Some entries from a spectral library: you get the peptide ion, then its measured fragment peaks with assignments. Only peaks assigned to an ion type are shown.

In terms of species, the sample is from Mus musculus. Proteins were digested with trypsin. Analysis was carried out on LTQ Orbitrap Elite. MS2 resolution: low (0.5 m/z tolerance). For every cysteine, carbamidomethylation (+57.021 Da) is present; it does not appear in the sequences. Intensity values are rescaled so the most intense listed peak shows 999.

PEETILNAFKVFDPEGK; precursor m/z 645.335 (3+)
204.14 67 y2
227.04 88 b2
430.23 641 y4
431.36 126 y4 13C
545.24 64 y5
572.35 68 b10²⁺
622.08 101 b11²⁺
683.35 137 b6
692.47 89 y6
739.51 90 y13²⁺
753.15 999 b13²⁺
779.42 97 b7-H2O
790.35 223 y14²⁺
854.44 284 y15²⁺
866.02 69 b15²⁺
919.07 153 y16²⁺
Confidence in the match: very high